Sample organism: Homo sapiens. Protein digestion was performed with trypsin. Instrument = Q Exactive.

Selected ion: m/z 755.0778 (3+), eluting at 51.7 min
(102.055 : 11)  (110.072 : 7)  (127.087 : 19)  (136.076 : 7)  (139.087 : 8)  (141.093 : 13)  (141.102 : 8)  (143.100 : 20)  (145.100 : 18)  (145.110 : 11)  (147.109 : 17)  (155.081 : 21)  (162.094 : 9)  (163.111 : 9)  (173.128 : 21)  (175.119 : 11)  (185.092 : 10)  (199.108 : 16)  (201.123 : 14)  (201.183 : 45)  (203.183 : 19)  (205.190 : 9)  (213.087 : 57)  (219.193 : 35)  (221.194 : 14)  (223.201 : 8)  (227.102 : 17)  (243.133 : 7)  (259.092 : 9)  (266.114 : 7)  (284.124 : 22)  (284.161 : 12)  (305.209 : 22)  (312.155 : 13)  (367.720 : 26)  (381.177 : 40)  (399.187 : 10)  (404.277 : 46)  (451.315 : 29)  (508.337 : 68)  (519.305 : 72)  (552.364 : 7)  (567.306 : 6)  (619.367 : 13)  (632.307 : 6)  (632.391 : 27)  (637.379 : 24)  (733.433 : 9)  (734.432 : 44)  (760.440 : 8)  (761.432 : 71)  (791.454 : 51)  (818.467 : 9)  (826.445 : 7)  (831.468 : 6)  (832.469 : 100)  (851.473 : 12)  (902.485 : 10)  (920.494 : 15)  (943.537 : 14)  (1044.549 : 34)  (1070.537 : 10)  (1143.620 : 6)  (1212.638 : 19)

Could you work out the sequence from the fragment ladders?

The precursor sits at m/z 755.0778 with charge 3+, so the neutral mass is 2262.212 Da.

The y series goes from the C-terminus, and its starting value is water plus a proton (19.018):
y1 451.315: +432.297 = K(+304.21)
y2 508.337: +57.022 = G
y3 637.379: +129.042 = E
y4 734.432: +97.053 = P
y5 791.454: +57.022 = G
y6 920.494: +129.040 = E
From the final y ion to the full peptide (MH+): 1342.72 = a gap, not read here

The b series is read from the N-terminus and starts from a proton (1.007):
b1 404.277: +403.270 = V with the terminal +304.21
b2 519.305: +115.028 = D
b3 632.391: +113.086 = L/I
b4 761.432: +129.041 = E
b5 832.469: +71.037 = A
b7 1044.549: +212.080 = a gap that could be D + P
b8 1143.620: +99.071 = V

Given the precursor mass, the b ion at 1143.620 and the y ion at 920.494 break bonds that are 200.11 apart: a gap that could be L/I + S, or T + V

Together the steps give (+304.21)-VDLEA<gap 212.080>V<gap 200.11>EGPEGK(+304.21), with each open stretch written as its mass. L = Leu or Ile.

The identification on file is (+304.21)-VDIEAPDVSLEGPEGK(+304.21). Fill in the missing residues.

PD weighs 212.080, for the gap of 212.080.
SL weighs 200.116, for the gap of 200.11.
Total: 2262.220 Da calculated, 2262.212 Da from the precursor.

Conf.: firm, 99%
Annotation:
102.055  immonium E
127.087  int(GP-28)
155.081  int(GP)
173.128  int(SL-28)
185.092  int(PD-28)
199.108  int(PE-28)
201.123  int(SL)
213.087  int(PD)
227.102  int(PE)
243.133  int(IE)
284.124  int(APD)
305.209  whole tag
312.155  int(PDV)
367.720  y4^2
399.187  int(PDVS)
404.277  b1
451.315  y1
508.337  y2
519.305  b2
619.367  y3-18
632.391  b3
637.379  y3
733.433  a4
734.432  y4
761.432  b4
791.454  y5
832.469  b5
902.485  y6-18
920.494  y6
1044.549  b7
1143.620  b8
1212.638  b9-18